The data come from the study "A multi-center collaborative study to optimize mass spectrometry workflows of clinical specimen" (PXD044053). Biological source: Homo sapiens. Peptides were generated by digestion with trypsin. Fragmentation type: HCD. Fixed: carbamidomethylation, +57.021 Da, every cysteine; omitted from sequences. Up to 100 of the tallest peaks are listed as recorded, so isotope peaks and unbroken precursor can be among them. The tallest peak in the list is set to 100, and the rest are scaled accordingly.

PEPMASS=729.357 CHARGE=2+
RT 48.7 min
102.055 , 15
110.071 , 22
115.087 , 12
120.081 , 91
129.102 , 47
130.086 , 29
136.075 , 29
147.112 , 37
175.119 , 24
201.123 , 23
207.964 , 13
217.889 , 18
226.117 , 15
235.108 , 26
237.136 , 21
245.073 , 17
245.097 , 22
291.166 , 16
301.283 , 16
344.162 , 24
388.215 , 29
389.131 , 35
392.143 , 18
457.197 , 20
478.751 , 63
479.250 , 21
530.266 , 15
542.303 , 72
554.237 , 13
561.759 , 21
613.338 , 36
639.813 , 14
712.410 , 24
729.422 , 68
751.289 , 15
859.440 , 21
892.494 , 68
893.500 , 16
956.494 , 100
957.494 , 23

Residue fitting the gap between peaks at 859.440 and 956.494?
The spacing comes out at 97.054. That corresponds to proline (P), residue mass 97.053.

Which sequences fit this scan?
SGEDLPM[+15.9949]VAPGNVR (99%)

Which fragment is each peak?
102.055 (immonium E); 175.119 (y1); 226.117 (int APG); 344.162 (int PM[+15.9949]V); 389.131 (b4); 478.751 (y9 2+); 479.250 (y9 2+ 13C); 542.303 (y5); 613.338 (y6); 712.410 (y7); 859.440 (y8); 892.494 (y9-CH4SO); 893.500 (y9-CH4SO 13C); 956.494 (y9); 957.494 (y9 13C)

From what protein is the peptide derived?
Neuronal cell adhesion molecule (NRCAM, Q92823), residues 840 to 853.

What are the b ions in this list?
b4.

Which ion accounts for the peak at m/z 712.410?
That's y7 at m/z 712.410, in other words the last 7 residues (VAPGNVR), charge 1+.